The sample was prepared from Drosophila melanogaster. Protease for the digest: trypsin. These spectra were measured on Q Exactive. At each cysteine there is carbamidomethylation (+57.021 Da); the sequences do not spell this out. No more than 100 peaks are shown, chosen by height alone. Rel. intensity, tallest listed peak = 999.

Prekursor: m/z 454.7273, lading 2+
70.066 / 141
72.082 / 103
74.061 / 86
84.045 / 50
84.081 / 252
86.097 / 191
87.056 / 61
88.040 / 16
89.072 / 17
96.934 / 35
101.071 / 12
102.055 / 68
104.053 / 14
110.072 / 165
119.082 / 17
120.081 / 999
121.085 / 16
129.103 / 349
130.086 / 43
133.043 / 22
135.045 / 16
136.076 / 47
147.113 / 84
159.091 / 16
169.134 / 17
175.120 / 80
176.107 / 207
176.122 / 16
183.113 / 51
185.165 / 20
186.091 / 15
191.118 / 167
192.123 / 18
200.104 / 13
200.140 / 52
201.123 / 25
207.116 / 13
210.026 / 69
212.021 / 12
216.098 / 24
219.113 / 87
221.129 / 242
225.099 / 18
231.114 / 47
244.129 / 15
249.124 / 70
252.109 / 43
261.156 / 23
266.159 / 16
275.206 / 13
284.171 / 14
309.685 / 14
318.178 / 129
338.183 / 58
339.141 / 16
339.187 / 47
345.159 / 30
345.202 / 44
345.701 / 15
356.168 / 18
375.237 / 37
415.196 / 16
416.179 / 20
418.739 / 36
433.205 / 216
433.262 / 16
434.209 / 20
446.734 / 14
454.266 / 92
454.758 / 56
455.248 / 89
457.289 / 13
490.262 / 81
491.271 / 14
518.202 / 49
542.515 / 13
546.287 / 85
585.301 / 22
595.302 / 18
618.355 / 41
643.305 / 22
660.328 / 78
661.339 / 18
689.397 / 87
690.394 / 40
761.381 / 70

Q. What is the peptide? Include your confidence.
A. FTNLN[+0.9840]GNK 99%

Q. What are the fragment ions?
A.
74.061 → immonium T
84.081 → immonium K-NH3
86.097 → immonium L/I
87.056 → immonium N
120.081 → immonium F
121.085 → immonium F isotope
129.103 → y1-H2O
130.086 → y1-NH3
147.113 → y1
216.098 → int. TN
221.129 → a2
231.114 → b2-H2O
244.129 → y2-NH3
249.124 → b2
261.156 → y2
318.178 → y3
345.159 → b3-H2O
415.196 → y4-H2O
416.179 → y4-NH3
433.205 → y4
434.209 → y4 isotope
546.287 → y5
643.305 → y6-NH3
660.328 → y6
761.381 → y7

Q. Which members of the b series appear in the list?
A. b2.

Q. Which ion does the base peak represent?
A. Assignment for m/z 120.081: immonium F, i.e. the immonium ion of phenylalanine.